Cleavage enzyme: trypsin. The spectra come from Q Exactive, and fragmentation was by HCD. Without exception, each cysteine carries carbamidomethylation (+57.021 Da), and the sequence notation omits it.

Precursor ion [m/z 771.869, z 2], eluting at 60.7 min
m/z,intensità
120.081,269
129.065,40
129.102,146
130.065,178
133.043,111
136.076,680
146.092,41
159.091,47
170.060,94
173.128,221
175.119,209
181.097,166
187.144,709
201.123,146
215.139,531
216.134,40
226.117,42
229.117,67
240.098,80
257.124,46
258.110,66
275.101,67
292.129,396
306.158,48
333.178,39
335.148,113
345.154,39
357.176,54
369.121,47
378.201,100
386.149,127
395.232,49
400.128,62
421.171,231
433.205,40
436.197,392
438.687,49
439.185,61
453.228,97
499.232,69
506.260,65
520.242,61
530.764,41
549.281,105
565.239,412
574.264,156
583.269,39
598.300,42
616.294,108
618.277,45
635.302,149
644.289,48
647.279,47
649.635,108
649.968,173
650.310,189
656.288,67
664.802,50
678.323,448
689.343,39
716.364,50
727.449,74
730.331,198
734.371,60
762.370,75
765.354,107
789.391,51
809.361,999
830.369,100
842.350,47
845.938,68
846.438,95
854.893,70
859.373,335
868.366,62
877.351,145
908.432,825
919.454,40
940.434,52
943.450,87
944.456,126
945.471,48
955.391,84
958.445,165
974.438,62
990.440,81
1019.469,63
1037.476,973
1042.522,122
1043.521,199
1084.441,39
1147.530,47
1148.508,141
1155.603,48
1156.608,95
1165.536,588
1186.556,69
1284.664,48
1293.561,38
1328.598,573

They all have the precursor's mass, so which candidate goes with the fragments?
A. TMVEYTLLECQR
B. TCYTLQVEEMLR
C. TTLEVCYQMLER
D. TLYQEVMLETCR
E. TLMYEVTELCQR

Best fit: D

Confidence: 99%
Marked peaks:
| m/z | ion |
|---|---|
| 133.043 | imm. C(cam) |
| 136.076 | imm. Y |
| 175.119 | y1 |
| 187.144 | a2 |
| 201.123 | internal EV-CO |
| 215.139 | b2 |
| 229.117 | internal EV |
| 240.098 | internal QE-H2O |
| 258.110 | internal QE |
| 292.129 | internal YQ |
| 335.148 | y2 |
| 357.176 | internal QEV |
| 378.201 | b3 |
| 421.171 | internal YQE |
| 436.197 | y3 |
| 506.260 | b4 |
| 520.242 | internal YQEV |
| 565.239 | y4 |
| 574.264 | y9-H2O 2+ |
| 583.269 | y9 2+ |
| 618.277 | b5-NH3 |
| 635.302 | b5 |
| 656.288 | y10-NH3 2+ |
| 664.802 | y10 2+ |
| 678.323 | y5 |
| 716.364 | b6-H2O |
| 734.371 | b6 |
| 809.361 | y6 |
| 908.432 | y7 |
| 1019.469 | y8-H2O |
| 1037.476 | y8 |
| 1147.530 | y9-H2O |
| 1148.508 | y9-NH3 |
| 1165.536 | y9 |
| 1328.598 | y10 |